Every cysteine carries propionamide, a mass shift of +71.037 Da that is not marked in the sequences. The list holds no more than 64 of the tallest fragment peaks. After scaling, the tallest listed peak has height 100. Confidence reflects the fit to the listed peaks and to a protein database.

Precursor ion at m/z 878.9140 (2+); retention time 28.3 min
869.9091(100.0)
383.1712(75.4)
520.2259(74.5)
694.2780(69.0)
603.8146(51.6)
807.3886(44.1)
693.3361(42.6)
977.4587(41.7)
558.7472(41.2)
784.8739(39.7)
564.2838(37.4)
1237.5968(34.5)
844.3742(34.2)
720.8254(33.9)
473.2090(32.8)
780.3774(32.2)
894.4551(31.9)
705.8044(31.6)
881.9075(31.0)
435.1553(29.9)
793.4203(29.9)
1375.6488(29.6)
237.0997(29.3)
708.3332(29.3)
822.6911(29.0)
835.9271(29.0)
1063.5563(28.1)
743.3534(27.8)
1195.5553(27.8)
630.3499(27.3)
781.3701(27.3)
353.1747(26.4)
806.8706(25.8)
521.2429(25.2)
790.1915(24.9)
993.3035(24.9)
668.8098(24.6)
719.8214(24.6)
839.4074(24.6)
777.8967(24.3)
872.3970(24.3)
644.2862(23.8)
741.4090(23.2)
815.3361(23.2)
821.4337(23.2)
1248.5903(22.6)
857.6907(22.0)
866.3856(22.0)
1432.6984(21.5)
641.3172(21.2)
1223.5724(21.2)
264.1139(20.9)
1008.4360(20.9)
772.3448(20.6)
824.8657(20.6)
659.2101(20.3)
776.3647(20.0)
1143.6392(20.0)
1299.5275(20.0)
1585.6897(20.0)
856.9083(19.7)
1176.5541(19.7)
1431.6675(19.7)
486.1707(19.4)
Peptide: TSHGHCGLLSENGAFR 99%
Modified residues: only the fixed ones; Molecular formula: C73H113N25O24S; Share of listed intensity explained: 31%; Backbone bonds with an ion: 8 of 15; Residues the ladder does not order: T1-S2, G7-L9, N12-R16
Ion assignments: b4 = 383.1712, b5 = 520.2259, y5 = 564.2838, y6 = 693.3361, b6 = 694.2780, y14-17^2 = 776.3647, y7 = 780.3774, y14^2 = 784.8739, precursor-18^2 = 869.9091, b9 = 977.4587, y10 = 1063.5563, y11 = 1237.5968, y13 = 1431.6675

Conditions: Sample source (organism): Homo sapiens. The digesting enzyme was trypsin. Acquired on timsTOF Pro.